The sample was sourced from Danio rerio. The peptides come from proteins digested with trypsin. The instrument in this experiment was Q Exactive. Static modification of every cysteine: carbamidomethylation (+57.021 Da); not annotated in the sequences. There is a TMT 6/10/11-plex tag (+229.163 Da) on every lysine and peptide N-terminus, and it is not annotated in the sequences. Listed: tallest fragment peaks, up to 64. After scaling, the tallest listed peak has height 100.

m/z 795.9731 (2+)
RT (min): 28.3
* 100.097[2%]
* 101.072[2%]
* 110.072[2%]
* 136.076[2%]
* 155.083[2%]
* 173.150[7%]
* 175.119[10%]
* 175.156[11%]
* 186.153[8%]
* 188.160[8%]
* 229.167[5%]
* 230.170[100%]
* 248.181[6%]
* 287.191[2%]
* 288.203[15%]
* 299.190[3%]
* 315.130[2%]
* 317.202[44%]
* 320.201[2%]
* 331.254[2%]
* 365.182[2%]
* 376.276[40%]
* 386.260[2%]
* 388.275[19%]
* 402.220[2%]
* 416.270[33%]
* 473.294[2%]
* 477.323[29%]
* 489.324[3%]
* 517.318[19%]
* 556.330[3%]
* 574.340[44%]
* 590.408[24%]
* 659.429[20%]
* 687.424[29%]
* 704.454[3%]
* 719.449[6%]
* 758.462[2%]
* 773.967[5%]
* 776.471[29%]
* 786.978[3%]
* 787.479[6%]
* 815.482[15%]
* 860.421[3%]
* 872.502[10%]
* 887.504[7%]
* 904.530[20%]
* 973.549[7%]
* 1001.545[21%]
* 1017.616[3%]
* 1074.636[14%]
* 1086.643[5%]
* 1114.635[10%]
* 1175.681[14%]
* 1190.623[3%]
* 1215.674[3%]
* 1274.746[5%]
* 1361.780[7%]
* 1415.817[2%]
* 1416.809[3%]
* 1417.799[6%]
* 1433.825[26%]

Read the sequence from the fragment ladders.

The precursor m/z of 795.9731 at charge 2+ translates to a neutral mass of 1589.932 Da.

y fragments, read from the C-terminus, starting with one water and one proton (19.018):
y1 376.276: +357.258 = K(+229.16)
y2 477.323: +101.047 = T
y3 590.408: +113.085 = L/I
y4 719.449: +129.041 = E
y5 776.471: +57.022 = G
y6 904.530: +128.059 = Q
y7 1017.616: +113.086 = L/I
y8 1074.636: +57.020 = G
y9 1175.681: +101.045 = T
y10 1274.746: +99.065 = V
Delta (MH+ - last y): 316.19 = S with the terminal +229.16

The b ladder begins at 1.007 (a proton) and is read from the N-terminus:
b1 317.202: +316.195 = S with the terminal +229.16
b2 416.270: +99.068 = V
b3 517.318: +101.048 = T
b4 574.340: +57.022 = G
b5 687.424: +113.084 = L/I
b6 815.482: +128.058 = Q
b7 872.502: +57.020 = G
b8 1001.545: +129.043 = E
b9 1114.635: +113.090 = L/I
b10 1215.674: +101.039 = T
From the end of the b ladder to the whole peptide (MH+, less water): 357.25 = K(+229.16)

SVTGIQGELTK matches; calculated mass 1589.939 Da. Telling L from I takes more than these masses.

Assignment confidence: very high
Interpreted peaks:
- imm. Q, 101.072
- whole tag, 230.170
- QGE internal, 315.130
- b(1), 317.202
- y(1), 376.276
- a(2), 388.275
- b(2), 416.270
- y(2), 477.323
- a(3), 489.324
- b(3), 517.318
- b(4)-H2O, 556.330
- b(4), 574.340
- y(3), 590.408
- a(5), 659.429
- b(5), 687.424
- y(4), 719.449
- y(5)-H2O, 758.462
- y(5), 776.471
- precursor-H2O^2, 786.978
- b(6), 815.482
- b(7), 872.502
- y(6)-NH3, 887.504
- y(6), 904.530
- a(8), 973.549
- b(8), 1001.545
- y(7), 1017.616
- y(8), 1074.636
- b(9), 1114.635
- y(9), 1175.681
- b(10), 1215.674
- y(10), 1274.746